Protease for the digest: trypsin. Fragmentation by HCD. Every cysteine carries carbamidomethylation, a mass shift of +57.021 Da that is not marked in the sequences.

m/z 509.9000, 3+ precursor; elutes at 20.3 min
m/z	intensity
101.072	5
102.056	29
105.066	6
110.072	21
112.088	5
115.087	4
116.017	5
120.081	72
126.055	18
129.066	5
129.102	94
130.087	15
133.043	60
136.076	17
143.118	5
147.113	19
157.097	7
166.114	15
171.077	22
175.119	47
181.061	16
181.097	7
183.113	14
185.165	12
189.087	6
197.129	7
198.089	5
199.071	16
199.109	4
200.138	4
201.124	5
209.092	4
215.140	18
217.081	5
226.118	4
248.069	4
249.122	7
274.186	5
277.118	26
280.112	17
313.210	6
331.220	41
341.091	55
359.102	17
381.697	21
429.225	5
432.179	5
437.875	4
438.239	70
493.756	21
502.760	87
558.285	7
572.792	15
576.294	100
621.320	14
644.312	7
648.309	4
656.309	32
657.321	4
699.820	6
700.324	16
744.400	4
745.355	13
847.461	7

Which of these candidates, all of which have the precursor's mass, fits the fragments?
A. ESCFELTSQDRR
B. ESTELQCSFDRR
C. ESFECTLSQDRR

Option A. Count of matched b and y ions: 10 for A, 6 for B and 7 for C.

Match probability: 0.99
Fragment annotation: 576.294: y9(2+), 502.760: y8(2+), 120.081: immonium F, 438.239: y7(2+), 133.043: immonium C(cam), 175.119: y1, 331.220: y2, 656.309: y10(2+), 102.056: a1, 277.118: FE internal, 493.756: y8-H2O(2+), 381.697: y6(2+), 215.140: LT internal, 359.102: b3-H2O, 199.071: b2-H2O, 166.114: y2(2+), 745.355: y6-NH3, 197.129: LT-H2O internal, 249.122: FE-CO internal, 644.312: y5-NH3, 189.087: a2, 699.820: y11(2+), 313.210: y2-H2O, 112.088: immonium R-NH3, 429.225: y3-NH3, 217.081: b2, 101.072: immonium Q, 437.875: y10(3+), 248.069: SC internal